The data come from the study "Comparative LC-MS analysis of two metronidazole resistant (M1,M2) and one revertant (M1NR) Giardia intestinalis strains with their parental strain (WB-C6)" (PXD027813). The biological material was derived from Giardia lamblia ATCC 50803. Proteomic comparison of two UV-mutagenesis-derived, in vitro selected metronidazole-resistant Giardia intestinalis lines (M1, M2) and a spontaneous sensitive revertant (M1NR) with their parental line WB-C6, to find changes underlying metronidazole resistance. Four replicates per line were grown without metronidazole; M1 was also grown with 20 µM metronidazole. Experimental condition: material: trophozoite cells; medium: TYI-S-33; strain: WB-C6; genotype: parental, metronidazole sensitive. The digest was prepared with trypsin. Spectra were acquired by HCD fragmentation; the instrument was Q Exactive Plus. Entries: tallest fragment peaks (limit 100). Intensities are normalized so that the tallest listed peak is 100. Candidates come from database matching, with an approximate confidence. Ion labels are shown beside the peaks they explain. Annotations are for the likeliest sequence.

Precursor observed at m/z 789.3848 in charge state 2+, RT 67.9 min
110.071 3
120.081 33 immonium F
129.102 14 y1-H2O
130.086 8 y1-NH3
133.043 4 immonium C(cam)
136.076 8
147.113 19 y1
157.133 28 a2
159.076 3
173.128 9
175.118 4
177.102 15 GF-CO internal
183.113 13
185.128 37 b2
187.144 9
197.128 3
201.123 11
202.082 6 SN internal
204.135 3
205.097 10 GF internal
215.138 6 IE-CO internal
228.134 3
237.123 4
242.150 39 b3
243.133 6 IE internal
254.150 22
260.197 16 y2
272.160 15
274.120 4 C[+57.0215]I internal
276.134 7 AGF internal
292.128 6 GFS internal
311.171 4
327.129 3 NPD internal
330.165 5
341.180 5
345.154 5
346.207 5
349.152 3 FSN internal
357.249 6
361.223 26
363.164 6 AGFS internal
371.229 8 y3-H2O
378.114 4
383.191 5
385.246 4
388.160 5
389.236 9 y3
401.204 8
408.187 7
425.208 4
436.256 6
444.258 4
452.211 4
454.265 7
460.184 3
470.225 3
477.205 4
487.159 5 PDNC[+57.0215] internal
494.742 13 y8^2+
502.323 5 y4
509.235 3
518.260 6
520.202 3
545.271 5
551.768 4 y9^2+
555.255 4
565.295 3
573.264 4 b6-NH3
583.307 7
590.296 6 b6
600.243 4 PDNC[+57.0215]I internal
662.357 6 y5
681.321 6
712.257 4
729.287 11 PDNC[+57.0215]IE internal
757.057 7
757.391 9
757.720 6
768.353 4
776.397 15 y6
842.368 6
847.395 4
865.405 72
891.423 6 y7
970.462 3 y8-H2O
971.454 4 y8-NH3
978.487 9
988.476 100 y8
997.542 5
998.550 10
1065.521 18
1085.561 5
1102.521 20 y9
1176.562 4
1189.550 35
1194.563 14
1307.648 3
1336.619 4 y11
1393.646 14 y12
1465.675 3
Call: IAGFSNPDNC[+57.0215]IELK [almost certain, 99%]
PTMs: carbamidomethylation on C10; Molecular formula: C68H108N18O23S; Calculated monoisotopic mass: 1576.7555 Da; Matched intensity: 51%; Protein match: Pyruvate kinase (GL50803_0017143, A8B498); Position in protein: 110-123; Measured neutral mass: 1576.755 Da; Order not shown by the fragments: I1-A2, F4-S5
Likely interfering peptide: LSALESLPSYGDAQK, charge 2, m/z 789.90; its peaks: b2 (201.123); b3 (272.160); y3 (346.207); b4 (385.246); y5 (518.260); y6 (681.321); y7 (768.353); y8 (865.405); y9 (978.487); y10 (1065.521); y11 (1194.563); y12 (1307.648)